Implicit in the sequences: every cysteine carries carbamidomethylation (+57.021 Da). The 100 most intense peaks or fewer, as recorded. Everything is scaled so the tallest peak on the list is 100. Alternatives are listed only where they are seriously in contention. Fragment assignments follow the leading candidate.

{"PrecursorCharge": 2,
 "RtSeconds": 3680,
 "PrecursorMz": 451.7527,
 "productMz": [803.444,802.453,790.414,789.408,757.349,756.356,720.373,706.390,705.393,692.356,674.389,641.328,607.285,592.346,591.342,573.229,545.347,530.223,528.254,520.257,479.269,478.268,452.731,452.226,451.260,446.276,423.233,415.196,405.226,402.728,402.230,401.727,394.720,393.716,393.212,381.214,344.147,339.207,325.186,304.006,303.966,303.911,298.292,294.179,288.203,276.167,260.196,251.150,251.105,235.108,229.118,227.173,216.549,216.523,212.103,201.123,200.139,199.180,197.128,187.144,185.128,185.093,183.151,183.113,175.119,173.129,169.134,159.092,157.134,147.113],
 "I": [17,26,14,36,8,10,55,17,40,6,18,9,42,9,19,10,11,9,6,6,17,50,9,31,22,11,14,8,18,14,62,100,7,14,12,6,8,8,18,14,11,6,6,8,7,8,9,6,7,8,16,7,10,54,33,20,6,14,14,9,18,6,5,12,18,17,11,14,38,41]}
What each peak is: 147.113: y1, 260.196: y2, 446.276: y3, 545.347: y4, 674.389: y5, 789.408: y6, 229.118: b2, 201.123: a2, 159.092: Imm-W, 790.414: y6 isotope
Rank 1: LDEVWIK (secure, 99%)
Chemical formula: C43H67N9O12
Calculated mass: 901.4909 Da
Error: -0.1 ppm
Bond coverage: 6 of 6
Organism: Bos taurus
Residues the ladder does not order: none

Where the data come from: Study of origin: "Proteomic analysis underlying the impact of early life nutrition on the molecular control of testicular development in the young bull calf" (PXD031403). Species of origin: Bos taurus. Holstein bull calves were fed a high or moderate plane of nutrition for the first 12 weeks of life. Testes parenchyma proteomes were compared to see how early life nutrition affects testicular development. Conditions of this sample: material: testes parenchyma. Proteolytic enzyme: trypsin. Spectra from Q Exactive, fragmentation method HCD.